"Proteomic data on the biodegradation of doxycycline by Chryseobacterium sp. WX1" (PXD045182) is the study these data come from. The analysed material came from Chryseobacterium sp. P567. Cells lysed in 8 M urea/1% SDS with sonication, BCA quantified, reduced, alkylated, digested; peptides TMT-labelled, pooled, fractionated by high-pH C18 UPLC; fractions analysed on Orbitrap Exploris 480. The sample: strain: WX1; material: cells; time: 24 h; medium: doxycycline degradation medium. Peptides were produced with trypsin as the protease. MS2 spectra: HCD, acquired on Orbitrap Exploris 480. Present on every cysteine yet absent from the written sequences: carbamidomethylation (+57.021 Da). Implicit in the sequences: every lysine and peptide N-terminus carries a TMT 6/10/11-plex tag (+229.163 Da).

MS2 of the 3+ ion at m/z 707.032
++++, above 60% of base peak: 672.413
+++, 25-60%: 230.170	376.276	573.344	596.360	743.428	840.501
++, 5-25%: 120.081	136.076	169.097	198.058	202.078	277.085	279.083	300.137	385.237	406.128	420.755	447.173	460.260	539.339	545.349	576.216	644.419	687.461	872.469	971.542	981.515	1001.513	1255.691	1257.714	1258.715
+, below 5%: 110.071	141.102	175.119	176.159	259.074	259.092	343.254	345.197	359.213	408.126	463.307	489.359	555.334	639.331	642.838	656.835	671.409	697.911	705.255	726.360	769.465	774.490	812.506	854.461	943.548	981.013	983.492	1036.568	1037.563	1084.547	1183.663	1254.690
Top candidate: ETIVPAMM(+15.99)EEFGYK 0.98
PTMs: oxidation on M8; Chemical formula: C90[13C]8H153N17[15N]2O28S2; Calculated monoisotopic mass: 2118.0783 Da; Cleavages seen: 13 of 13; Measured neutral mass: 2118.074 Da; Residues whose order the peaks leave open: none
Matched peaks: {"672.413": "b4", "596.360": "y3", "840.501": "b6", "743.428": "y4", "376.276": "y1", "573.344": "b3", "230.170": "cleaved tag", "539.339": "y2", "971.542": "b7", "277.085": "internal M(+15.99)E", "120.081": "imm F", "872.469": "y5", "460.260": "b2", "1001.513": "y6", "169.097": "internal PA", "447.173": "internal PAMM(+15.99)", "136.076": "imm Y", "545.349": "a3", "300.137": "internal PAM", "406.128": "internal M(+15.99)EE", "576.216": "internal PAMM(+15.99)E", "279.083": "internal MM(+15.99)", "644.419": "a4", "259.074": "internal M(+15.99)E-H2O", "141.102": "internal PA-CO", "408.126": "internal MM(+15.99)E", "359.213": "b1", "812.506": "a6", "705.255": "internal PAMM(+15.99)EE", "259.092": "internal EE", "854.461": "y5-H2O", "769.465": "b5", "555.334": "b3-H2O", "943.548": "a7", "1084.547": "y7-CH4SO"}